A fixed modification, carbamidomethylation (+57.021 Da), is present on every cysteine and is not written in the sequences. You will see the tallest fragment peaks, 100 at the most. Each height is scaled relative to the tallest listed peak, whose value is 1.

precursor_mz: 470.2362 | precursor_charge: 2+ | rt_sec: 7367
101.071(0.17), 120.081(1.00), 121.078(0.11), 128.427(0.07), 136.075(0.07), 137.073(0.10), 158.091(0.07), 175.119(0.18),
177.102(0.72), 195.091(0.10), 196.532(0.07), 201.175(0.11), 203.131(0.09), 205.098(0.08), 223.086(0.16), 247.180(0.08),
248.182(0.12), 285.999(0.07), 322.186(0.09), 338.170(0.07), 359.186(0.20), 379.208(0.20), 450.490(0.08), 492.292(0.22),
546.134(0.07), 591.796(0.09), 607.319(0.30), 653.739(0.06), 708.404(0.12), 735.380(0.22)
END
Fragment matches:
ion	m/z
y1 +R	175.119
y2 +F	322.186
y3 +G	379.208
y4 +L	492.292
y5 +D	607.319
y6 +Q	735.380
b2 +GF	205.098
y1-NH3	158.091
y6-H2O(2+)	359.186
a2	177.102
Imm-Q	101.071
Imm-F	120.081
Top candidate: GFQDLGFR
Chance of being right: 99%
Other candidates: none
Molecular formula: C43H62N12O12 | Mass error: -3.4 ppm | Backbone bonds with an ion: 6 of 7 | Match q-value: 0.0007 | Protein: Carbamoyl phosphate synthase arginine-specific large chain, chloroplastic (LOC112284962, A0A2K1L8J8) | Species: Physcomitrium patens | Residues whose order the peaks leave open: G1-F2

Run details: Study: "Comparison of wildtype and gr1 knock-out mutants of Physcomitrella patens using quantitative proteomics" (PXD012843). Taxon: Physcomitrium patens. The sample: material: protonema; treatment: high light; time: 1 h; mixed genotypes: wild type background (plastid roGFP2 sensor line) and gr1 knockout. Peptides were generated by digestion with trypsin. Tandem mass spectra were obtained on Q Exactive by means of HCD fragmentation.